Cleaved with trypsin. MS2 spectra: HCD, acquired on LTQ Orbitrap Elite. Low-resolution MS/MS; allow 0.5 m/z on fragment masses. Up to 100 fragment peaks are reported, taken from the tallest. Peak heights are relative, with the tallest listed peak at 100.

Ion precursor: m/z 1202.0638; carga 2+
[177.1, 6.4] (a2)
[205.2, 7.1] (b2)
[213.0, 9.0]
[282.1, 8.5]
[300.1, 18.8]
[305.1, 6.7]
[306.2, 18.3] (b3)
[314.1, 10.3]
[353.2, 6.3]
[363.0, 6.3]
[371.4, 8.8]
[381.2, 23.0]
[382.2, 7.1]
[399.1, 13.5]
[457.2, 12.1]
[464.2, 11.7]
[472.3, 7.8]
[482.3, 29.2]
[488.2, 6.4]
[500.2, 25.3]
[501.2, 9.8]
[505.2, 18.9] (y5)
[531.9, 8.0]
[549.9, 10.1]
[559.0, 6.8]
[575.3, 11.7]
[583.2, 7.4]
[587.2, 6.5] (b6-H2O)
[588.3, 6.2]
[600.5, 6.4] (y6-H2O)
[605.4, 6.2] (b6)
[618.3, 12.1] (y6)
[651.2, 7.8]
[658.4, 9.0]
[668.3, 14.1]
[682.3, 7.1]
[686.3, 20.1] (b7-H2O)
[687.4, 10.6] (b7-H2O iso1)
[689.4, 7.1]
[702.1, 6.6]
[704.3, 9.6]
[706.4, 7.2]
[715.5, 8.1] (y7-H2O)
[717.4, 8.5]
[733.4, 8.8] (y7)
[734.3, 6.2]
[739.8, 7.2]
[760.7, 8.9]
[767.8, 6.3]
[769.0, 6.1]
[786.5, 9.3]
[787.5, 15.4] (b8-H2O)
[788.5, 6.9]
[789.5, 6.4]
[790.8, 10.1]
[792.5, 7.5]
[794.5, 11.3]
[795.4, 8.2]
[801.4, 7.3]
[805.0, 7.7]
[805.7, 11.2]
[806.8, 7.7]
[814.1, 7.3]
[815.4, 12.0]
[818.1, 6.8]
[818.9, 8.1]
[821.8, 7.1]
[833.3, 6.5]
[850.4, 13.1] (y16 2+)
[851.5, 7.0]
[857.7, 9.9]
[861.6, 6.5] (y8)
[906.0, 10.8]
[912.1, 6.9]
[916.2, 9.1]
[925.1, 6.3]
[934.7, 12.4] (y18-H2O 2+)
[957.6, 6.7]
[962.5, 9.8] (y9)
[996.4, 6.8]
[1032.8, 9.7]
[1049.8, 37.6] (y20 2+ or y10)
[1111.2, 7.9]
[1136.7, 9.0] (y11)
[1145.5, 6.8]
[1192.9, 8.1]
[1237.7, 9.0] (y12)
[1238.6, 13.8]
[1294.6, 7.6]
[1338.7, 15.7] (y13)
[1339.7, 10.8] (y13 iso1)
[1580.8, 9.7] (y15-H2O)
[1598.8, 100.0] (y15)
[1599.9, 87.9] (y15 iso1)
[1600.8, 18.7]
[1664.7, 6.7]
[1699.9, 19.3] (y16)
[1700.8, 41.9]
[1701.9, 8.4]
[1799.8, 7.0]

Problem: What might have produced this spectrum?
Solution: GFTPDSVTPYTTSSTQDLAEGTK - almost certain, 99%